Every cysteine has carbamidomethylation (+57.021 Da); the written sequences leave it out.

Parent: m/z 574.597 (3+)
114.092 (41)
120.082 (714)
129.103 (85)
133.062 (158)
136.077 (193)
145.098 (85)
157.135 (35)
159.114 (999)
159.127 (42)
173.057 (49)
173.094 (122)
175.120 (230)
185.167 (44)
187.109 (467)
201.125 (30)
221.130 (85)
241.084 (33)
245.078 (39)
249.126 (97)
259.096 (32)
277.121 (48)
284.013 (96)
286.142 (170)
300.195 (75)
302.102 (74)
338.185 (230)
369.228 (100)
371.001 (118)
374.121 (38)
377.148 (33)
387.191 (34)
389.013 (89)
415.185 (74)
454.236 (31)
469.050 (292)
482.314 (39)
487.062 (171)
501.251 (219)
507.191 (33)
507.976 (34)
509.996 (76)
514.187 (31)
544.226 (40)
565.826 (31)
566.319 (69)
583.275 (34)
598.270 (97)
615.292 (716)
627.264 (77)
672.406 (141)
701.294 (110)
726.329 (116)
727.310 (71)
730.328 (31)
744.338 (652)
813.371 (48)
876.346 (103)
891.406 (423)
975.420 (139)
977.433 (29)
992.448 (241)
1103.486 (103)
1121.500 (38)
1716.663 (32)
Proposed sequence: SVLGDEETFENYYR
Posterior probability: 0.99
Calculated mass: 1720.7580 Da
Explained intensity: 73%
Cleavages seen: 10 of 13
Taxon: Homo sapiens
Observed mass: 1720.769 Da
Peak annotations: 159.114 [a2], 615.292 [y4], 120.082 [imm F], 744.338 [y5], 187.109 [b2], 891.406 [y6], 992.448 [y7], 175.120 [y1], 338.185 [y2], 501.251 [y3], 136.077 [imm Y], 286.142 [internal LGD], 975.420 [y7-NH3], 726.329 [y5-H2O], 1103.486 [y8-H2O], 249.126 [internal TF], 598.270 [y4-NH3], 221.130 [internal TF-CO], 300.195 [b3], 415.185 [internal LGDE], 302.102 [internal GDE], 727.310 [y5-NH3], 173.057 [internal GD], 813.371 [b8-H2O], 277.121 [internal FE], 245.078 [internal DE], 374.121 [internal DEE], 1121.500 [y8], 583.275 [b6-H2O], 241.084 [internal EE-H2O], 259.096 [internal EE], 454.236 [b5-H2O], 730.328 [b7]

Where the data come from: The origin of the sample is Homo sapiens. Precursors were fragmented using HCD.